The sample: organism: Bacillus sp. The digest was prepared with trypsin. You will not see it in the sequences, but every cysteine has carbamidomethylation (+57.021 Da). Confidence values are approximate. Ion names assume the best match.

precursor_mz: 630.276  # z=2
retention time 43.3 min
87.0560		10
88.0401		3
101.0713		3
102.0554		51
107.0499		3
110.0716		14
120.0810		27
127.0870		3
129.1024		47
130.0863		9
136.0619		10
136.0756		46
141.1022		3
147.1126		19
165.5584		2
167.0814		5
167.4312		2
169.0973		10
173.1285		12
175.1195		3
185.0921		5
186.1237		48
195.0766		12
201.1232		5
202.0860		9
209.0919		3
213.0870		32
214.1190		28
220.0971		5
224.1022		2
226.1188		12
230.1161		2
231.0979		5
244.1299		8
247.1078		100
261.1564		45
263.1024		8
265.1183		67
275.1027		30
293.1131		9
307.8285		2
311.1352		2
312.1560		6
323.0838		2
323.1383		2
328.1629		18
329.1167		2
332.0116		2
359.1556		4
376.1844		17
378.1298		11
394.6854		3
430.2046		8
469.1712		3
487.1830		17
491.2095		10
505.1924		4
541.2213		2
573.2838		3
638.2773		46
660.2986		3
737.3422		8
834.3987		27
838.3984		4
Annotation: 147.11 is y1, 261.16 is y2, 376.18 is y3, 491.21 is y4, 638.28 is y5, 737.34 is y6, 838.40 is y7, 293.11 is b2, 129.10 is y1-H2O, 130.09 is y1-NH3, 244.13 is y2-NH3, 359.16 is y3-NH3, 275.10 is b2-H2O, 505.19 is b4-H2O, 102.06 is a1, 265.12 is a2, 173.13 is int. TV-CO, 201.12 is int. TV, 213.09 is int. ET-H2O, 231.10 is int. ET, 263.10 is int. FD, 378.13 is int. FDD, 87.06 is immonium N, 88.04 is immonium D, 120.08 is immonium F, 136.08 is immonium Y
What it could be:
- EYETVFDDNK - 99%
Molecular formula: C55H78N12O22
Calculated mass: 1258.5354 Da
Matched intensity: 58%
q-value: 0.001
Residues the ladder does not order: E1-Y2